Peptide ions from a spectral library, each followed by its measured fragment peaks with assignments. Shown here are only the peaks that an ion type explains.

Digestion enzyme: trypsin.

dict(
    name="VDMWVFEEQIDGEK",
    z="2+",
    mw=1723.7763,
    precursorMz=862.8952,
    mz_array=[102.055, 104.052, 120.081, 147.113, 333.177, 346.142, 448.202, 532.213, 561.285, 631.291, 689.334, 947.436, 1094.498, 1193.568, 1379.642],
    intensity_array=[21, 25, 40, 10, 12, 19, 17, 18, 10, 11, 29, 29, 100, 52, 14],
    ion=["imm E", "imm M", "imm F", "y(1)", "y(3)", "b(3)", "y(4)", "b(4)", "y(5)", "b(5)", "y(6)", "y(8)", "y(9)", "y(10)", "y(11)"]
)
Certainty: confident

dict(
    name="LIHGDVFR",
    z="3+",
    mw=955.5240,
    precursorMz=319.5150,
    mz_array=[110.071, 120.081, 158.094, 175.119, 251.150, 305.159, 322.188, 421.253, 593.305, 730.365],
    intensity_array=[75, 78, 5, 39, 31, 10, 34, 21, 81, 100],
    ion=["imm H", "imm F", "y(1)-NH3", "y(1)", "internal IH", "y(2)-NH3", "y(2)", "b(4)", "y(5)", "y(6)"]
)
Certainty: confident

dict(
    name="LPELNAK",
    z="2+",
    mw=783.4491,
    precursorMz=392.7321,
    mz_array=[211.144, 227.103, 315.165, 332.193, 340.187, 445.278, 525.266, 556.308, 574.320, 671.373],
    intensity_array=[3, 10, 4, 6, 4, 15, 1, 4, 22, 100],
    ion=["b(2)", "internal PE", "y(3)-NH3", "y(3)", "b(3)", "y(4)", "internal PELNA", "y(5)-H2O", "y(5)", "y(6)"]
)
Certainty: fairly confident
Other contenders: IPEQGIK - doubtful